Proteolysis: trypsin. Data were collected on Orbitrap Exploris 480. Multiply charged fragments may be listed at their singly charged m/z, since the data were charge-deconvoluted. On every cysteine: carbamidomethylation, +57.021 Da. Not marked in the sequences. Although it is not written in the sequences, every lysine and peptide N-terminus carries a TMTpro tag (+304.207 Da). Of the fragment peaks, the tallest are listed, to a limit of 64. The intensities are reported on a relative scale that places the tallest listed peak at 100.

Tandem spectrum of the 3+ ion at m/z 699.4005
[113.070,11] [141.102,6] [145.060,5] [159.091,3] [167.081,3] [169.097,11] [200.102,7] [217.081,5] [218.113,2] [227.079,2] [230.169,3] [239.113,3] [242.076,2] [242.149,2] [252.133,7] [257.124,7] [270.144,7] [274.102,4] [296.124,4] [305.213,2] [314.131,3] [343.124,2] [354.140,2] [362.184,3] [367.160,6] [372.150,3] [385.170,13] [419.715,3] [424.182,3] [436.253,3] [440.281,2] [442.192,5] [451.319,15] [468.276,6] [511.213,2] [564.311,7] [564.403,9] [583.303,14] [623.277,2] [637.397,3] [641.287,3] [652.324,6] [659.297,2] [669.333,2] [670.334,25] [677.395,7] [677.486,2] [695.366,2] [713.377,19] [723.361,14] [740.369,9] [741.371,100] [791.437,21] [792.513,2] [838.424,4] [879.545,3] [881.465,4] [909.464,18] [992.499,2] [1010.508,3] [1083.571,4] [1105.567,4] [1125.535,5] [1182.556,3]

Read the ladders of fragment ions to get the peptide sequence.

Taking the precursor at m/z 699.4005 with its charge of 3+, we get a neutral mass of 2095.180 Da.

y ladder, starting at 19.018 for water plus a proton, read from the C-terminus:
y1 451.319: +432.301 = K(+304.21)
y2 564.403: +113.084 = L/I
y3 677.486: +113.083 = L/I
y4 792.513: +115.027 = D
y5 879.545: +87.032 = S
What is left from the last y ion to MH+: 1216.64 = a stretch that the mass alone does not identify

b ladder, starting at 1.007 for a proton, read from the N-terminus:
b1 436.253: +435.246 = M with the terminal +304.21
b2 564.311: +128.058 = Q
b3 677.395: +113.084 = L/I
b4 791.437: +114.042 = N

Given the precursor mass, the b ion at 791.437 and the y ion at 879.545 break bonds that are 426.21 apart: a stretch that the mass alone does not identify

That gives MQLN[gap 426.21]SDLLK; these steps do not settle the rest. L is written for L/I.

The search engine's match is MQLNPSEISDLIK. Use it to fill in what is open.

Gap 426.21 -> PSEI (426.211)
Calculated mass 2095.184 Da; observed 2095.180 Da.

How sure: 99%
Fragment matches: 451.32 [y1], 564.40 [y2], 677.49 [y3], 792.51 [y4], 879.55 [y5], 436.25 [b1], 564.31 [b2], 677.40 [b3], 791.44 [b4], 305.21 [whole tag]